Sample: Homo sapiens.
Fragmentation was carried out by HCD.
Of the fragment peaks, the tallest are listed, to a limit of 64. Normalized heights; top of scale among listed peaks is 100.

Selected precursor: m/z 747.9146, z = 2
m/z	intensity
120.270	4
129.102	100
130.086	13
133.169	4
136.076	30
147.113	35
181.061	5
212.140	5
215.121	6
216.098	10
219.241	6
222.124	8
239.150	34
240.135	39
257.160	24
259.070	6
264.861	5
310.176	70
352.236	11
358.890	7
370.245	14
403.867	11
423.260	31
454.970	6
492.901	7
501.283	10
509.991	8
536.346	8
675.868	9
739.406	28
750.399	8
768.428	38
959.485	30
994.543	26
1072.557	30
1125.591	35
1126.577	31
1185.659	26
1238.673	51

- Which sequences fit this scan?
  KQIMSELEILYK
Match confidence: 99%
Other possibilities: none

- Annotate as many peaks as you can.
  129.10 [y1-H2O] | 130.09 [y1-NH3] | 136.08 [imm. Y] | 147.11 [y1] | 239.15 [b2-H2O] | 240.14 [b2-NH3] | 257.16 [b2] | 310.18 [y2] | 352.24 [b3-H2O] | 370.25 [b3] | 423.26 [y3] | 501.28 [b4] | 536.35 [y4] | 739.41 [prec-NH3^2] | 959.49 [b8] | 994.54 [y8] | 1072.56 [b9] | 1125.59 [y9] | 1185.66 [b10] | 1238.67 [y10]

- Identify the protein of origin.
  Dual specificity mitogen-activated protein kinase kinase 5 (MAP2K5, Q13163), residues 207 to 218.

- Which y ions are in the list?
  y1, y2, y3, y4, y8, y9 and y10.